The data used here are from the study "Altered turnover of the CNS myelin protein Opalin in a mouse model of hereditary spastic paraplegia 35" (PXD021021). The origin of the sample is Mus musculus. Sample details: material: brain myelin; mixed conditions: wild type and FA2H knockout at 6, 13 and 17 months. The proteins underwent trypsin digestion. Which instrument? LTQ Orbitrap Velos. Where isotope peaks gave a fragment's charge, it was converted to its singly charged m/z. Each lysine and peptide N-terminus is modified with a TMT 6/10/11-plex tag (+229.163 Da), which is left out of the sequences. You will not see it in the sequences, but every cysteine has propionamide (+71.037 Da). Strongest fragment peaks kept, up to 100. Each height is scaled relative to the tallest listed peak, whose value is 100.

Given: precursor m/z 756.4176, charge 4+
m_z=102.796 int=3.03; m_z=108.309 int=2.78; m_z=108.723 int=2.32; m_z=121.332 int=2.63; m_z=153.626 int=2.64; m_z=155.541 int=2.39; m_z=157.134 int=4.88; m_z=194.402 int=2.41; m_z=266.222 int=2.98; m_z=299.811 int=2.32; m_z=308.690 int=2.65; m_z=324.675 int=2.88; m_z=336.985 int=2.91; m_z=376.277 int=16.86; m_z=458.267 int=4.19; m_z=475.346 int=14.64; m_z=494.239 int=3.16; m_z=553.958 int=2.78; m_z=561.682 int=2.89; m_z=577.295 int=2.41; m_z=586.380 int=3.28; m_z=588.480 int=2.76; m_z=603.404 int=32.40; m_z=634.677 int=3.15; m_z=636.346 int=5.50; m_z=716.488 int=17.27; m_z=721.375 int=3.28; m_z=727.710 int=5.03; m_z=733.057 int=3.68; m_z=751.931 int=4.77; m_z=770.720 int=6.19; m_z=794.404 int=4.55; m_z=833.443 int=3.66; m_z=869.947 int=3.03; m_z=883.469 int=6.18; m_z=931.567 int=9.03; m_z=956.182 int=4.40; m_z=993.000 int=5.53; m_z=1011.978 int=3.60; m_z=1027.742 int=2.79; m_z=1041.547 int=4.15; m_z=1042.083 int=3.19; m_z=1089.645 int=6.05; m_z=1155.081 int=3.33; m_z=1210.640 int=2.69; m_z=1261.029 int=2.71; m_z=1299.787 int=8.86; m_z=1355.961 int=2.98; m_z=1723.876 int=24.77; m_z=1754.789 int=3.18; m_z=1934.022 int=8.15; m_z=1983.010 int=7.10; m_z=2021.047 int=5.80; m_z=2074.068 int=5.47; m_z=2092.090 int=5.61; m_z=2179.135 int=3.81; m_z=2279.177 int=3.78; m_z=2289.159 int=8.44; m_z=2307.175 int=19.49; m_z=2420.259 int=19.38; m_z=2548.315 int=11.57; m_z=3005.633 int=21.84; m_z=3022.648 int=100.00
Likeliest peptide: ALCAEADRLQQSHPLSASQIQVK
Estimated probability: 90%
Modified residues: only the fixed ones
Precursor error: -0.7 ppm
Cleavages seen: 9 of 22
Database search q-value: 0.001
Protein's organism: Mus musculus
Marked peaks: [(3022.648, "parent"), (603.404, "y3"), (1723.876, "b13"), (2307.175, "b19"), (2420.259, "b20"), (716.488, "y4"), (376.277, "y1"), (475.346, "y2"), (2548.315, "b21"), (1299.787, "y10"), (2289.159, "b19-H2O"), (1934.022, "b15"), (1089.645, "y8"), (2021.047, "b16"), (2092.090, "b17"), (2074.068, "b17-H2O"), (2179.135, "b18"), (2279.177, "a19"), (586.380, "y3-NH3"), (1210.640, "b20++")]